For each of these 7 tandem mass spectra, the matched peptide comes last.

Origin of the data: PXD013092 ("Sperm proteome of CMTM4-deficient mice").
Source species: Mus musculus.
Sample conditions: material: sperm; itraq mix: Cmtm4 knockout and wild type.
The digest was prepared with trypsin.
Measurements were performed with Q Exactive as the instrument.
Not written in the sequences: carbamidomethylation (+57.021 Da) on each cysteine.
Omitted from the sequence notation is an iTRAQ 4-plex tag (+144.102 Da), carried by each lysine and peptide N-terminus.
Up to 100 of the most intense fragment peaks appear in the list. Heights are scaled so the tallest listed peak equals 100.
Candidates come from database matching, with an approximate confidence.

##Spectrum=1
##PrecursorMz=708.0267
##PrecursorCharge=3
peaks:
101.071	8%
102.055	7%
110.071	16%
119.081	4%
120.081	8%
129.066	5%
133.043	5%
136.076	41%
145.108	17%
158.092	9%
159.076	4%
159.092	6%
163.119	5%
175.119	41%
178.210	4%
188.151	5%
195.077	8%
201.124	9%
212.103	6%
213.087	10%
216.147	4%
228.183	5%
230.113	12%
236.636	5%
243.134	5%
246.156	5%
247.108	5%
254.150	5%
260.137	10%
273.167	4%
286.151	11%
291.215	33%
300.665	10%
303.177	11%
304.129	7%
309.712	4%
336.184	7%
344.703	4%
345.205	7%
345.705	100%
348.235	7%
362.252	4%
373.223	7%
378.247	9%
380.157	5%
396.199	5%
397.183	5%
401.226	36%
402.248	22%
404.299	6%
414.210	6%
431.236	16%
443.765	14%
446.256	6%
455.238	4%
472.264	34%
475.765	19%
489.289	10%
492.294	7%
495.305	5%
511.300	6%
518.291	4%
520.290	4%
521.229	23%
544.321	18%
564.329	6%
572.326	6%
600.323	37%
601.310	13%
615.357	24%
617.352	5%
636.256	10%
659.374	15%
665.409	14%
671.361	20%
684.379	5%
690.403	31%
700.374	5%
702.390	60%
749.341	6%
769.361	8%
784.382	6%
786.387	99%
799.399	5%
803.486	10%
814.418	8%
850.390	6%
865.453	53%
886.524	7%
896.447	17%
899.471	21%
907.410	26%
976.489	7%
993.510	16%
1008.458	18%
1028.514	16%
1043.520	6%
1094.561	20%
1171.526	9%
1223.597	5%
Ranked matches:
#1 AGQAQADLETQYSALQQR, 0.99
Mods: only the fixed ones
Formula: C86[13C]3H144N27[15N]O32
Matched intensity: 51%
Backbone bonds with an ion: 17 of 17
Residues whose order the peaks leave open: none
Fragment annotation:
m/z 101.071: immonium Q
m/z 102.055: immonium E
m/z 136.076: immonium Y
m/z 145.108: intact tag
m/z 158.092: y1-NH3
m/z 159.076: internal SA
m/z 175.119: y1
m/z 188.151: a1
m/z 212.103: internal TQ-H2O
m/z 216.147: b1
m/z 230.113: internal TQ
m/z 243.134: internal LE
m/z 273.167: b2
m/z 286.151: y2-NH3
m/z 303.177: y2
m/z 401.226: b3
m/z 414.210: y3-NH3
m/z 431.236: y3
m/z 455.238: b4-NH3
m/z 472.264: b4
m/z 544.321: y4
m/z 572.326: a5
m/z 600.323: b5
m/z 615.357: y5
m/z 671.361: b6
m/z 684.379: y6-H2O
m/z 702.390: y6
m/z 769.361: b7-NH3
m/z 786.387: b7
m/z 865.453: y7
m/z 899.471: b8
m/z 976.489: y8-NH3
m/z 993.510: y8
m/z 1028.514: b9
m/z 1094.561: y9
m/z 1223.597: y10

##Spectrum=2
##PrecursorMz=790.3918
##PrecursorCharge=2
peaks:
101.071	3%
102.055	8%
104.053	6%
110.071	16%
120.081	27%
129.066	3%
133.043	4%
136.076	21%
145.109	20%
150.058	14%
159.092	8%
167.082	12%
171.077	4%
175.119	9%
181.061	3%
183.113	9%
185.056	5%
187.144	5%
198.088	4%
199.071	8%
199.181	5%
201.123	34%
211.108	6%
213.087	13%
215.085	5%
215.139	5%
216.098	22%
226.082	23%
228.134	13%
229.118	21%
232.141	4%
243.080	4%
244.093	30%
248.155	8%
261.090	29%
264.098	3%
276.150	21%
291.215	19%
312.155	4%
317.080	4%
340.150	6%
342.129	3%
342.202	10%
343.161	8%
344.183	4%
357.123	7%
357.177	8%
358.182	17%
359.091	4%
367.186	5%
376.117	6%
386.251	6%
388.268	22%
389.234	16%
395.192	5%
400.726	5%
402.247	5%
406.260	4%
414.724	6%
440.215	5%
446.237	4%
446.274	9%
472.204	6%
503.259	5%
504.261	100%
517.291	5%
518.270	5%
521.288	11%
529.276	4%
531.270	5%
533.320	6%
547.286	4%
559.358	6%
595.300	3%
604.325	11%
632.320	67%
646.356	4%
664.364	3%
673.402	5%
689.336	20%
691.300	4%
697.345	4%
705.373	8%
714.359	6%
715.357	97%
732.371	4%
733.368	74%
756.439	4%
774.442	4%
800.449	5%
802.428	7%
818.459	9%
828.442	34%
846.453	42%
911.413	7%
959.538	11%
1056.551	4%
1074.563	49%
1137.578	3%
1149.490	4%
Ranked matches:
#1 MLDQTLLDLNEM, 0.99
Mods: only the fixed ones
Formula: C64[13C]3H114N15[15N]O23S2
Matched intensity: 63%
Backbone bonds with an ion: 9 of 11
Residues whose order the peaks leave open: L9-E11
Fragment annotation:
m/z 101.071: immonium Q
m/z 102.055: immonium E
m/z 104.053: immonium M
m/z 145.109: intact tag
m/z 150.058: y1
m/z 187.144: internal TL-CO
m/z 201.123: internal LD-CO
m/z 215.139: internal TL
m/z 216.098: internal DQ-CO
m/z 228.134: internal LN
m/z 229.118: internal LD
m/z 244.093: internal DQ
m/z 248.155: a1
m/z 261.090: y2-H2O
m/z 276.150: b1
m/z 342.202: internal LLD
m/z 343.161: internal DLN
m/z 357.177: internal LDQ
m/z 376.117: y3-NH3
m/z 389.234: b2
m/z 472.204: internal DLNE
m/z 504.261: b3
m/z 604.325: a4
m/z 632.320: b4
m/z 705.373: a5
m/z 715.357: b5-H2O
m/z 733.368: b5
m/z 818.459: a6
m/z 828.442: b6-H2O
m/z 846.453: b6
m/z 959.538: b7
m/z 1056.551: b8-H2O
m/z 1074.563: b8

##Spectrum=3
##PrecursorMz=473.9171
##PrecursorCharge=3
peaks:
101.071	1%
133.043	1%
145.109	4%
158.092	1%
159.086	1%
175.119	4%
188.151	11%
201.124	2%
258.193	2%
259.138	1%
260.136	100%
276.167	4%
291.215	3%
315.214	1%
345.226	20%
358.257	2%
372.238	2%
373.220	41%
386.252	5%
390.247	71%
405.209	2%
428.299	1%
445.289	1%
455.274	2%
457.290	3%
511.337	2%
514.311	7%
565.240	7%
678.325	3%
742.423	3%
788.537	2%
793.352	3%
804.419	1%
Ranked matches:
#1 LQAGIDLCETR, 0.99
Mods: only the fixed ones
Formula: C56[13C]3H102N17[15N]O20S
Matched intensity: 17%
Backbone bonds with an ion: 10 of 10
Residues whose order the peaks leave open: none
Fragment annotation:
m/z 101.071: immonium Q
m/z 133.043: immonium C(cam)
m/z 145.109: intact tag
m/z 158.092: y1-NH3
m/z 175.119: y1
m/z 258.193: b1
m/z 259.138: y2-NH3
m/z 276.167: y2
m/z 358.257: a2
m/z 386.252: b2
m/z 405.209: y3
m/z 457.290: b3
m/z 514.311: b4
m/z 565.240: y4
m/z 678.325: y5
m/z 742.423: b6
m/z 793.352: y6

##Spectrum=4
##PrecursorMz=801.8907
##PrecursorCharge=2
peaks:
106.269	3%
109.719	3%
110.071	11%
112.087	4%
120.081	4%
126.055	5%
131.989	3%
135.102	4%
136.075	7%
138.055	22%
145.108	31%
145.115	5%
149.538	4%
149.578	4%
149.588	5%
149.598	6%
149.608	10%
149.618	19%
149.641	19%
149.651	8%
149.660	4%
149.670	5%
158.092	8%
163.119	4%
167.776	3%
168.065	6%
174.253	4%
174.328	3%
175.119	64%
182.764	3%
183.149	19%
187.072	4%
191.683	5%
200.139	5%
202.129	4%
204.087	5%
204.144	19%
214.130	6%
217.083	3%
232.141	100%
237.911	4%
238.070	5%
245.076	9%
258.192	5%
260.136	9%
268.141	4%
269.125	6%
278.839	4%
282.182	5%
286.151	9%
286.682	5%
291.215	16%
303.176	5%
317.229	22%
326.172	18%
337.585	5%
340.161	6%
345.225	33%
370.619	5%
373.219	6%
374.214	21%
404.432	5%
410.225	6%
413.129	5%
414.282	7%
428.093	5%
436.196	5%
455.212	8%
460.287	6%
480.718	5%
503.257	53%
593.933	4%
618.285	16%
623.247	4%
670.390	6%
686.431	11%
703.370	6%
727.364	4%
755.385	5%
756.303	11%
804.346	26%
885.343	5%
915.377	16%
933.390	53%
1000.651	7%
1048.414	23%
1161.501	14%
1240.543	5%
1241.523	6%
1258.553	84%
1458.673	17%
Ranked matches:
#1 SIPLDEGEDEAQR, 0.99
Mods: only the fixed ones
Formula: C63[13C]3H107N18[15N]O27
Matched intensity: 62%
Backbone bonds with an ion: 11 of 12
Residues whose order the peaks leave open: G7-E8
Fragment annotation:
m/z 112.087: immonium R-NH3
m/z 145.108: intact tag
m/z 158.092: y1-NH3
m/z 175.119: y1
m/z 187.072: internal EG
m/z 204.144: a1
m/z 217.083: internal DE-CO
m/z 232.141: b1
m/z 245.076: internal DE
m/z 286.151: y2-NH3
m/z 303.176: y2
m/z 317.229: a2
m/z 326.172: internal PLD
m/z 345.225: b2
m/z 374.214: y3
m/z 414.282: a3
m/z 455.212: internal PLDE
m/z 503.257: y4
m/z 618.285: y5
m/z 670.390: b5
m/z 804.346: y7
m/z 915.377: y8-H2O
m/z 933.390: y8
m/z 1048.414: y9
m/z 1161.501: y10
m/z 1240.543: y11-H2O
m/z 1241.523: y11-NH3
m/z 1258.553: y11

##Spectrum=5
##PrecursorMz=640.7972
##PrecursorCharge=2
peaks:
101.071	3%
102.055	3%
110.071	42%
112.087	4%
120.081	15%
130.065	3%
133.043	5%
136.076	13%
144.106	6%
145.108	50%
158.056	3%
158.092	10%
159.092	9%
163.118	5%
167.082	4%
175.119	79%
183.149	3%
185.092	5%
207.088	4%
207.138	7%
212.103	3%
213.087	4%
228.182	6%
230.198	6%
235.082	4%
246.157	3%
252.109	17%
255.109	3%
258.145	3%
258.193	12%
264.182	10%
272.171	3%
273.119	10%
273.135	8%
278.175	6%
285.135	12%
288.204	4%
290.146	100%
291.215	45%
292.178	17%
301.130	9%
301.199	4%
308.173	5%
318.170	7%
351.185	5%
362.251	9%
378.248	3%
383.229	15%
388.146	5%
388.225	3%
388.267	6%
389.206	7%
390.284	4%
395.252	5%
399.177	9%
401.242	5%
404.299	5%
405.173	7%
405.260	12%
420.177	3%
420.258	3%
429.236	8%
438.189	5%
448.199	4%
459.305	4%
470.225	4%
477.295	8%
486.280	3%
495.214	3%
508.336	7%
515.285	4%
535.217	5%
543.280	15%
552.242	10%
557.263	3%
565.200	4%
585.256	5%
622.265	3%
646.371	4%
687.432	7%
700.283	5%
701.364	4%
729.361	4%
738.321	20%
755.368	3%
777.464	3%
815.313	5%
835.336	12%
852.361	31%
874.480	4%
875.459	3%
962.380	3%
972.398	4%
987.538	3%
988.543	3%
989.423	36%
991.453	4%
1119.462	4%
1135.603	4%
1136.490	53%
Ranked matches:
#1 FHNWFDDR, 0.99
Mods: only the fixed ones
Formula: C57[13C]3H77N16[15N]O15
Matched intensity: 57%
Backbone bonds with an ion: 7 of 7
Residues whose order the peaks leave open: none
Fragment annotation:
m/z 110.071: immonium H
m/z 112.087: immonium R-NH3
m/z 120.081: immonium F
m/z 145.108: intact tag
m/z 158.092: y1-NH3
m/z 159.092: immonium W
m/z 175.119: y1
m/z 252.109: internal HN
m/z 264.182: a1
m/z 273.119: y2-NH3
m/z 273.135: internal NW-CO
m/z 290.146: y2
m/z 292.178: b1
m/z 301.130: internal NW
m/z 388.146: y3-NH3
m/z 401.242: a2
m/z 405.173: y3
m/z 429.236: b2
m/z 438.189: internal HNW
m/z 448.199: internal NWF
m/z 495.214: y7(2+)
m/z 515.285: a3
m/z 535.217: y4-NH3
m/z 543.280: b3
m/z 552.242: y4
m/z 585.256: internal HNWF
m/z 701.364: a4
m/z 729.361: b4
m/z 738.321: y5
m/z 835.336: y6-NH3
m/z 852.361: y6
m/z 972.398: y7-NH3
m/z 989.423: y7
m/z 991.453: b6

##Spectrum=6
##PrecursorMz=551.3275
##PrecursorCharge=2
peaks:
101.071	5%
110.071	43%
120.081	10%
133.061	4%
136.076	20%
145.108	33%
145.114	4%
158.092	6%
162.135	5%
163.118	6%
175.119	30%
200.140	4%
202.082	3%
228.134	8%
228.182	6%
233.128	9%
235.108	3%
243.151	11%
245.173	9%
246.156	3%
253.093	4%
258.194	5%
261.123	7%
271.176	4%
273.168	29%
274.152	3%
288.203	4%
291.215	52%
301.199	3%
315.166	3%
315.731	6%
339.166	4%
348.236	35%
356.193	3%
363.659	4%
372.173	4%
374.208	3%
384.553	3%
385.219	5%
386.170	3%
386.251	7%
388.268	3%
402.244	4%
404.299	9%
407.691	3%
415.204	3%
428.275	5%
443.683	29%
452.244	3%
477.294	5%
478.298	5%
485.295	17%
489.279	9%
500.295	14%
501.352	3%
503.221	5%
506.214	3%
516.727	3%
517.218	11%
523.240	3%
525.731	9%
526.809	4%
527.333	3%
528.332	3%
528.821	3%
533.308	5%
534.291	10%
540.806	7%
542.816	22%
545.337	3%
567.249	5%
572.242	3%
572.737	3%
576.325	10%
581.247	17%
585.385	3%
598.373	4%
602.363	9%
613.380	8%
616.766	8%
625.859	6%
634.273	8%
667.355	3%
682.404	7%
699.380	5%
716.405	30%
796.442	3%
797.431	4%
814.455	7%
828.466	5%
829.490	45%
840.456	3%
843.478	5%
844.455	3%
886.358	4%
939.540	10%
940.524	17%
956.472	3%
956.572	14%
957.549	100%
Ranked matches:
#1 QINLSNIR, 0.99
Mods: only the fixed ones
Formula: C44[13C]3H84N15[15N]O14
Matched intensity: 31%
Backbone bonds with an ion: 7 of 7
Residues whose order the peaks leave open: none
Fragment annotation:
m/z 101.071: immonium Q
m/z 145.108: intact tag
m/z 158.092: y1-NH3
m/z 175.119: y1
m/z 245.173: a1
m/z 271.176: y2-NH3
m/z 273.168: b1
m/z 288.203: y2
m/z 315.166: internal NLS
m/z 385.219: y3-NH3
m/z 386.251: b2
m/z 402.244: y3
m/z 489.279: y4
m/z 500.295: b3
m/z 542.816: precursor-NH3(2+)
m/z 585.385: a4
m/z 602.363: y5
m/z 613.380: b4
m/z 682.404: b5-H2O
m/z 699.380: y6-NH3
m/z 716.405: y6
m/z 796.442: b6-H2O
m/z 797.431: b6-NH3
m/z 814.455: b6
m/z 829.490: y7

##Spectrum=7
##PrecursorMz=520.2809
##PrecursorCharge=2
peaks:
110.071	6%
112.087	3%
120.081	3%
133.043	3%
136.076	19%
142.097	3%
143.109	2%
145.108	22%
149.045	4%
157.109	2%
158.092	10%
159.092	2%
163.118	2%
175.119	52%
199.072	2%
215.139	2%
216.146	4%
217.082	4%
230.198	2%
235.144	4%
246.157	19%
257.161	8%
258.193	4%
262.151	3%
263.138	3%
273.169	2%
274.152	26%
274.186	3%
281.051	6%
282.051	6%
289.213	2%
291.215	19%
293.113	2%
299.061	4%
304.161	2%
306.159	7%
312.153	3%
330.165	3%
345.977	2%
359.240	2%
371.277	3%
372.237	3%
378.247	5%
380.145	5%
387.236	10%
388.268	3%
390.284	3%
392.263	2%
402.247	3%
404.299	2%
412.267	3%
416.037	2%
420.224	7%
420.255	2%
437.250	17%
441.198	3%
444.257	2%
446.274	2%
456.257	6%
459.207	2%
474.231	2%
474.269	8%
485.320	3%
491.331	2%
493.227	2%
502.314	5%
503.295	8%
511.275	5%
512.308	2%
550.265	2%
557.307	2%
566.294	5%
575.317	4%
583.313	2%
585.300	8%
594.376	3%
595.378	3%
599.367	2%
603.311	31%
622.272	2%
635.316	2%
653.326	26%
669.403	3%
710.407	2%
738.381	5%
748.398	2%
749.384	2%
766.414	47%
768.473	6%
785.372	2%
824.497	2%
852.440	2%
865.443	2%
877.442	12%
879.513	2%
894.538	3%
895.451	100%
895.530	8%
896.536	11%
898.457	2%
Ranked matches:
#1 ELSEYVR, 0.99
Mods: only the fixed ones
Formula: C43[13C]3H74N11[15N]O15
Matched intensity: 54%
Backbone bonds with an ion: 6 of 6
Residues whose order the peaks leave open: none
Fragment annotation:
m/z 112.087: immonium R-NH3
m/z 136.076: immonium Y
m/z 145.108: intact tag
m/z 157.109: y1-H2O
m/z 158.092: y1-NH3
m/z 175.119: y1
m/z 199.072: internal SE-H2O
m/z 217.082: internal SE
m/z 235.144: internal YV-CO
m/z 246.157: a1
m/z 257.161: y2-NH3
m/z 263.138: internal YV
m/z 274.152: b1
m/z 274.186: y2
m/z 293.113: internal EY
m/z 312.153: internal LSE-H2O
m/z 330.165: internal LSE
m/z 359.240: a2
m/z 380.145: internal SEY
m/z 387.236: b2
m/z 420.224: y3-NH3
m/z 437.250: y3
m/z 446.274: a3
m/z 456.257: b3-H2O
m/z 474.269: b3
m/z 493.227: internal LSEY
m/z 511.275: precursor-H2O(2+)
m/z 566.294: y4
m/z 575.317: a4
m/z 585.300: b4-H2O
m/z 603.311: b4
m/z 635.316: y5-H2O
m/z 653.326: y5
m/z 748.398: y6-H2O
m/z 749.384: y6-NH3
m/z 766.414: y6
m/z 865.443: b6